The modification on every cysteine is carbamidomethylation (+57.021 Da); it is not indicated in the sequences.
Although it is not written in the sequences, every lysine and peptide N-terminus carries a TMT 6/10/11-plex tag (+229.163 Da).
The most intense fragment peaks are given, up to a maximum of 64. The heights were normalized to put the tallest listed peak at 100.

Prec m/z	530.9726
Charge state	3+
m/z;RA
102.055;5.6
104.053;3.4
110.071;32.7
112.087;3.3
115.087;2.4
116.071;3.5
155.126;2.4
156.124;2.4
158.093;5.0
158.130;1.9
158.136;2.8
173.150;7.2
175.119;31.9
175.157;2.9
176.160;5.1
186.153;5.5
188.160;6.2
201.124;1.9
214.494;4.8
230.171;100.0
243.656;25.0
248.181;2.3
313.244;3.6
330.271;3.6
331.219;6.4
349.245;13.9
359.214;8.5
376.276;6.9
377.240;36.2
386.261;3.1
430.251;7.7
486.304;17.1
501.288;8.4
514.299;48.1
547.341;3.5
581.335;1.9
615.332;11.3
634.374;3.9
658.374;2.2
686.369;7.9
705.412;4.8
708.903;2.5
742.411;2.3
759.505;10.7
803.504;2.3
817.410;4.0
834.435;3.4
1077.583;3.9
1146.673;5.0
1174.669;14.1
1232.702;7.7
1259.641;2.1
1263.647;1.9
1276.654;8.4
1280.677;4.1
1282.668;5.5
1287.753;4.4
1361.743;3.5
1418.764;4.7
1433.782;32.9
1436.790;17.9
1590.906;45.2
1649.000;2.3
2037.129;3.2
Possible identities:
- EAANAMKLER	99%
PTMs: only the fixed ones; Calculated mass: 1589.8965 Da; Intensity explained: 44%; Backbone bonds with an ion: 9 of 9; Protein: Long-chain-fatty-acid--CoA ligase 4 (ACSL4, O60488); Protein positions: 655-664; Measured neutral mass: 1589.896 Da
Ion assignments:
175.12 → y1 +R
581.34 → y8(2+)
1232.70 → y9 +A
359.21 → b1 +E
430.25 → b2 +A
501.29 → b3 +A
615.33 → b4 +N
686.37 → b5 +A
817.41 → b6 +M
1174.67 → b7 +K
1287.75 → b8 +L
708.90 → b9(2+) +E
158.09 → y1-17
331.22 → a1
658.37 → a5
1146.67 → a7
1590.91 → p
102.06 → imm E
104.05 → imm M
112.09 → imm R-17
230.17 → whole tag

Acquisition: Source organism: Homo sapiens. Sample details: strain: iPSC line with NKX2-1 GFP and SFTPC tdTomato reporters; material: iPSC-derived alveolar epithelial type 2 cells; genotype: doxycycline-inducible KRAS G12D in AAVS1; extract: whole proteome; tmt mix: doxycycline vs vehicle. Peptides were generated by digestion with trypsin. Acquisition instrument: Q Exactive HF-X. The peak lists were processed by MaxQuant, which moves fragments of known charge to their 1+ m/z.